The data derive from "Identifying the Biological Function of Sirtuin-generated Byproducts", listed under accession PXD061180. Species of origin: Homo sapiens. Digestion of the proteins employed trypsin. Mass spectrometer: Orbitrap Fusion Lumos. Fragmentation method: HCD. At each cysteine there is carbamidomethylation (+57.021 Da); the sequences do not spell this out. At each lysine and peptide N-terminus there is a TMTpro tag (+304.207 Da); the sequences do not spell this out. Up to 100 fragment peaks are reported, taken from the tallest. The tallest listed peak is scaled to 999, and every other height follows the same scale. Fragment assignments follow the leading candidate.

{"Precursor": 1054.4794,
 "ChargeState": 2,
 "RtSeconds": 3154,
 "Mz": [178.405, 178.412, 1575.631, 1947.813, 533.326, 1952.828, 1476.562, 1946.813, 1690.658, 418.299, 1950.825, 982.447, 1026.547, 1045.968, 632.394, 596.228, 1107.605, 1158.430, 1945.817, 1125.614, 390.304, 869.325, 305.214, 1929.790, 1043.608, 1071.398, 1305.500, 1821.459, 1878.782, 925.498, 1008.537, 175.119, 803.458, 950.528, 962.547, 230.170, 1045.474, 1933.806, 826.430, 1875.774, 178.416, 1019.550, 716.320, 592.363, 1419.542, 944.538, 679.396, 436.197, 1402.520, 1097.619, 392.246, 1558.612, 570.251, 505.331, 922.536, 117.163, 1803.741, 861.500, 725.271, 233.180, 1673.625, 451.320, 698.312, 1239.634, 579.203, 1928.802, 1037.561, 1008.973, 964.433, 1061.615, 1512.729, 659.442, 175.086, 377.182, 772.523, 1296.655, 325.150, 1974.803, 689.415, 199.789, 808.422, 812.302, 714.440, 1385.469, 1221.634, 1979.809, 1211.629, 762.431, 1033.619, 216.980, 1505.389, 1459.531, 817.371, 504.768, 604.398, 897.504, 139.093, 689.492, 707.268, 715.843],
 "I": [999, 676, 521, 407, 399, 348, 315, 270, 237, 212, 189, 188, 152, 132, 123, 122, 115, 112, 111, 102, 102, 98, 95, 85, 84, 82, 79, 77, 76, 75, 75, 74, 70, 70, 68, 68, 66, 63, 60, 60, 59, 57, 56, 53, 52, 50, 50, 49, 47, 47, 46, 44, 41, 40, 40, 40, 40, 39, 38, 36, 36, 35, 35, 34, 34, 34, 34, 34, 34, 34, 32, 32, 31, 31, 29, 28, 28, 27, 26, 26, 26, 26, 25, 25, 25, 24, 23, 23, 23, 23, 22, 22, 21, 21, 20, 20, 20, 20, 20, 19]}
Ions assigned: 1575.63 y13, 533.33 b2, 1476.56 y12, 1690.66 y14, 418.30 b1, 1045.97 parent-17^2+, 632.39 b3, 596.23 y4, 1158.43 y9, 390.30 a1, 869.33 y7, 305.21 whole tag, 1071.40 y8, 1305.50 y10, 175.12 y1, 803.46 b5, 950.53 b6, 1045.47 parent-18^2+, 1019.55 b7-18, 1419.54 y11, 436.20 y3, 1402.52 y11-17, 1558.61 y13-17, 505.33 a2, 922.54 a6, 725.27 y5, 1673.63 y14-17, 1239.63 b8, 579.20 y4-17, 1037.56 b7, 1512.73 b11, 1296.66 b9, 689.42 b4, 812.30 y6, 1459.53 y12-17, 604.40 a3
Best match: LDVGNFSW(ox)GSECCTR (confidence 90%)
Mods: oxidation on W8; Formula: C82[13C]7H135N23[15N]2O30S2; Theoretical neutral mass: 2106.9424 Da; Mass error: +0.9 ppm; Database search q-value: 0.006; From protein: Small ribosomal subunit protein eS8 (RPS8, P62241); Residues: 60-74; Measured neutral mass: 2106.944 Da; Residues whose order the peaks leave open: C13-T14